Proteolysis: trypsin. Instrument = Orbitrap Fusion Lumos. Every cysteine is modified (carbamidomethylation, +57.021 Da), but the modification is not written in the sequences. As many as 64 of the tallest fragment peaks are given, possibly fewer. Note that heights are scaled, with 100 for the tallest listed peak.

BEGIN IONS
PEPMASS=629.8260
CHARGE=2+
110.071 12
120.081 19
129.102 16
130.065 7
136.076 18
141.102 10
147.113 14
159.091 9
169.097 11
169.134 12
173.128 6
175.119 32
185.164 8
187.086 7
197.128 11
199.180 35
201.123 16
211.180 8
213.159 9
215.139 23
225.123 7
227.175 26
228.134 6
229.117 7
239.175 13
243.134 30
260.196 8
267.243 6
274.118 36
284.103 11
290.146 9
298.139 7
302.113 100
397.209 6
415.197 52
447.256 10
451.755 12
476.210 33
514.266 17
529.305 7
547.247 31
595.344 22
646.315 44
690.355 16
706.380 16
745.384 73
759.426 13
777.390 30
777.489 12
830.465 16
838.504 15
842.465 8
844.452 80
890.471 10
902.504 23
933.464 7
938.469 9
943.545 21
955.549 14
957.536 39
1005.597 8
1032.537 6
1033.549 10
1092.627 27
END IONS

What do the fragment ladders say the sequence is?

Charge 2+ and m/z 629.8260 put the neutral mass of the precursor at 1257.637 Da.

y ions in order from the C-terminus, measured from water plus a proton (19.018):
y1 175.119: +156.101 = R
y2 290.146: +115.027 = D
y(n) 476.210: +186.064 = possibly W, or A + D, or E + G
y(n) 547.247: +71.037 = A
y(n) 646.315: +99.068 = V
y(n) 745.384: +99.069 = V
y(n) 844.452: +99.068 = V
y(n) 957.536: +113.084 = L/I
Last y ion to whole peptide (MH+): 301.11 = possibly D + W

The b series is read from the N-terminus and starts from a proton (1.007):
b2 302.113: +301.106 = possibly D + W
b3 415.197: +113.084 = L/I
b4 514.266: +99.069 = V

What the steps support is (301.106 Da)LVVVA(186.064 Da)DR; they leave the rest open. L is written for L/I.

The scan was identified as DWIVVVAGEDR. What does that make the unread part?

- DW: calculated 301.106, observed 301.106
- GE: calculated 186.064, observed 186.064
The whole peptide comes to 1257.635 Da, against 1257.637 measured.

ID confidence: 99%
Assigned peaks:
- imm W, 159.091
- y1, 175.119
- internal IV-CO, 185.164
- internal IV, 213.159
- internal VAG, 228.134
- a2, 274.118
- b2-H2O, 284.103
- y2, 290.146
- b2, 302.113
- b3, 415.197
- y4, 476.210
- b4, 514.266
- y5, 547.247
- y6, 646.315
- y7, 745.384
- y8, 844.452
- y9, 957.536